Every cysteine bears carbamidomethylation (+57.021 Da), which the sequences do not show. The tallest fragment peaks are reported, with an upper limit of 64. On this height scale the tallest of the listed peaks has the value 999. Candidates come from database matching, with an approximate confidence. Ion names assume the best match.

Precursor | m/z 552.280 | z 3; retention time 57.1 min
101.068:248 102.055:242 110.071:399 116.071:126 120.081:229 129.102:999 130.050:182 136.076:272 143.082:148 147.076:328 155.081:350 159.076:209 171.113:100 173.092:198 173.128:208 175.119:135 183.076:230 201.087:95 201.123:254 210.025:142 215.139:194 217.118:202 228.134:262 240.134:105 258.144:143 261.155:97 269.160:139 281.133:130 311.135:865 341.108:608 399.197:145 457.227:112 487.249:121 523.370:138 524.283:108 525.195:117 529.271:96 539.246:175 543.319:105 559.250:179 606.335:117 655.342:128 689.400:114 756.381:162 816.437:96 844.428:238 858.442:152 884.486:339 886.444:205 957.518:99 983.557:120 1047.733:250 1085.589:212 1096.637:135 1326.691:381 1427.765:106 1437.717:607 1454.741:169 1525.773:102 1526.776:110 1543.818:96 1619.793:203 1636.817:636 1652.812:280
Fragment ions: 269.160 is y2 +LH; 655.342 is y5 +KEE; 756.381 is y6 +T; 884.486 is y7 +K; 983.557 is y8 +V; 1096.637 is y9 +L; 606.335 is y10^2+ +D; 1326.691 is y11 +D; 1454.741 is y12 +Q; 1525.773 is y13 +A; 201.087 is b2 +EA; 1437.717 is y12-NH3; 183.076 is b2-H2O; 311.135 is b3-H2O; 102.055 is a1; 173.092 is a2; 110.071 is Imm-H; 1526.776 is y13 iso1
First choice: EAQDDLVKTKEELH
Conf.: very high
Alternatives: n/a
Modifications: none
Monoisotopic mass: 1653.8210 Da
Intensity explained: 32%
Residues whose order the peaks leave open: K10-E12, L13-H14

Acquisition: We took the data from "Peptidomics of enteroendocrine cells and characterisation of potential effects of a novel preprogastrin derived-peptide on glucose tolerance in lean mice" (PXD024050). The sample material stems from Mus musculus. No protease digestion was performed before the peptides were measured. The peptides were measured on Q Exactive.